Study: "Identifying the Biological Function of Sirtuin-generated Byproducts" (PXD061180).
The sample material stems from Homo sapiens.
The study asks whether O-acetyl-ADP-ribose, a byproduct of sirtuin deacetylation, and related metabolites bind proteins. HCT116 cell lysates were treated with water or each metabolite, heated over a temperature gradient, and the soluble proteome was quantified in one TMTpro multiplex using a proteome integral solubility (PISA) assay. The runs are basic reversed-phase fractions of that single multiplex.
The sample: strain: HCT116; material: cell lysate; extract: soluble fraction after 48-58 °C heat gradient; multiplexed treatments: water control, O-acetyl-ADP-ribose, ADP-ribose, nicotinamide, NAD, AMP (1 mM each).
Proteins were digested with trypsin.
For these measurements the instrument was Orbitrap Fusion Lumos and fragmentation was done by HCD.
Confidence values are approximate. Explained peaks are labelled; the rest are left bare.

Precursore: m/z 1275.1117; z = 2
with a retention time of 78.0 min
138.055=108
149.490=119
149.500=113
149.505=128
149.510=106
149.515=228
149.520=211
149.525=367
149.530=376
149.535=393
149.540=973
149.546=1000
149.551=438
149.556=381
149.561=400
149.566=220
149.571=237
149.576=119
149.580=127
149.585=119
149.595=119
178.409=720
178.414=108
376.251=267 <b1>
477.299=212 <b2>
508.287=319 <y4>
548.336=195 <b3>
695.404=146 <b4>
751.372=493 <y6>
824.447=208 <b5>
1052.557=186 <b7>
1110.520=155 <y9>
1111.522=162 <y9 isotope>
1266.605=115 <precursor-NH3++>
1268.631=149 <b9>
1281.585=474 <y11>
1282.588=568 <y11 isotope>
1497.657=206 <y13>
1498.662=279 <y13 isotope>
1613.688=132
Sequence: [+304.2071]-ATAFELDTDGNPFDQDIYGR
ID confidence: confident, 99%
Formula: C106[13C]7H166N26[15N]2O39; Precursor error: +1.8 ppm; Share of listed intensity explained: 36%; Cleavages seen: 10 of 19; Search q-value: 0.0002; Organism: Homo sapiens; Peptide ends: one end was not made by the enzyme